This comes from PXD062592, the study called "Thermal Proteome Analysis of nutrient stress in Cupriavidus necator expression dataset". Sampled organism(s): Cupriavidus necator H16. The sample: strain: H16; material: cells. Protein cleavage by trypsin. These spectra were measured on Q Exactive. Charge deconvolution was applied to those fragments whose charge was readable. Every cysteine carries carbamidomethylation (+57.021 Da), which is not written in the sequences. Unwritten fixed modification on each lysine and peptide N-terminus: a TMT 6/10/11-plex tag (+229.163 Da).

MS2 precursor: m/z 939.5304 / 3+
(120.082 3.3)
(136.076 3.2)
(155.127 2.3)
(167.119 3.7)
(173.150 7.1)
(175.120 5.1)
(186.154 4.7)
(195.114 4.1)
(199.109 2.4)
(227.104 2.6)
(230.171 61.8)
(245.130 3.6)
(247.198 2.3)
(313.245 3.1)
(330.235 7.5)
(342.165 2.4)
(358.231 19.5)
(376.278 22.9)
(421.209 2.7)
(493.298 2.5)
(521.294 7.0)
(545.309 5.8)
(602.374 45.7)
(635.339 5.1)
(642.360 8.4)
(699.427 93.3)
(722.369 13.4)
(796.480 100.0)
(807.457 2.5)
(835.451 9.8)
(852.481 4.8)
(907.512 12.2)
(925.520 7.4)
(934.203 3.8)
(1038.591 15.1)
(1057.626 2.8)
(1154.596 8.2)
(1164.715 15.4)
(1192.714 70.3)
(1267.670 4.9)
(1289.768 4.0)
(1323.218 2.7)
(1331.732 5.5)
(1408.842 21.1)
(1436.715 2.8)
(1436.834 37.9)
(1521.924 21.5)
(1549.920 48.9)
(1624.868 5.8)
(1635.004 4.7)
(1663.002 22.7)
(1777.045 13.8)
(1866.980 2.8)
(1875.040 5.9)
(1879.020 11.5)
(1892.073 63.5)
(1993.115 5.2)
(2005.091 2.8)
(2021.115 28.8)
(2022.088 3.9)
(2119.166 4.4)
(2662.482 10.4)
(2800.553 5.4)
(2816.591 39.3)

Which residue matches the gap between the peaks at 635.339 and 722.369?
Gap of 87.030 observed, consistent with residue mass 87.032 for serine (S).

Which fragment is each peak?
- 376.278: y(1) +K
- 602.374: y(3) +PE
- 699.427: y(4) +P
- 796.480: y(5) +P
- 925.520: y(6) +E
- 1154.596: y(8) +ND
- 1267.670: y(9) +I
- 358.231: b(1) +Q
- 521.294: b(2) +Y
- 635.339: b(3) +N
- 722.369: b(4) +S
- 835.451: b(5) +I
- 1192.714: b(6) +K
- 1289.768: b(7) +P
- 1436.834: b(8) +F
- 1549.920: b(9) +L
- 1663.002: b(10) +I
- 1777.045: b(11) +N
- 1892.073: b(12) +D
- 2021.115: b(13) +E
- 907.512: y(6)-H2O
- 1875.040: b(12)-NH3
- 330.235: a(1)
- 493.298: a(2)
- 807.457: a(5)
- 1164.715: a(6)
- 1408.842: a(8)
- 1521.924: a(9)
- 1635.004: a(10)
- 1993.115: a(13)
- 2816.591: precursor
- 167.119: internal PP-CO
- 195.114: internal PP
- 199.109: internal EP-CO
- 227.104: internal EP
- 245.130: internal PF
- 421.209: internal EPPP
- 120.082: imm(F)
- 136.076: imm(Y)
- 230.171: intact tag

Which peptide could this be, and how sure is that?
1) QYNSIKPFLINDEPPPEK: 99%

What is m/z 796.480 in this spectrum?
Peak at m/z 796.480, assigned y(5): the last 5 residues (PPPEK), charge 1+.